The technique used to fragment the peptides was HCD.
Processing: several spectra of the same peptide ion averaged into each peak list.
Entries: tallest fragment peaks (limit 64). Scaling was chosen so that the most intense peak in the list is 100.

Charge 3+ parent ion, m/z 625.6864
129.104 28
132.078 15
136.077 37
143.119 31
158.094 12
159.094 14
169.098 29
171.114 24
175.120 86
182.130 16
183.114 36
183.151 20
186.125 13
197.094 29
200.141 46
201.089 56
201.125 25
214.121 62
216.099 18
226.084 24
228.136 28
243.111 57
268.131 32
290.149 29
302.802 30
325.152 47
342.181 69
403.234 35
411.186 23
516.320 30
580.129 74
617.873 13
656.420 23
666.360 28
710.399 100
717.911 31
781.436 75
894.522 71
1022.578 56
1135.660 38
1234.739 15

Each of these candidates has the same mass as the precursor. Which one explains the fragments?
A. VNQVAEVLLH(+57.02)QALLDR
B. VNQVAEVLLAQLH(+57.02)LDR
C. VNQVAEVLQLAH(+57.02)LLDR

The answer is C. Per candidate, the matched b and y ions number 11 for A, 11 for B and 14 for C.

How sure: firm, 99%
Marked peaks: 175.120 -> y1 +R | 290.149 -> y2 +D | 403.234 -> y3 +L | 516.320 -> y4 +L | 710.399 -> y5 +H(+57.02) | 781.436 -> y6 +A | 894.522 -> y7 +L | 1022.578 -> y8 +Q | 1135.660 -> y9 +L | 1234.739 -> y10 +V | 617.873 -> y10 2+ | 717.911 -> y12 2+ +AE | 214.121 -> b2 +VN | 342.181 -> b3 +Q | 158.094 -> y1-NH3 | 197.094 -> b2-NH3 | 325.152 -> b3-NH3 | 186.125 -> a2 | 143.119 -> internal-VA-CO | 171.114 -> internal-VA | 200.141 -> internal-QV-CO | 201.089 -> internal-AE | 228.136 -> internal-QV | 243.111 -> internal-NQ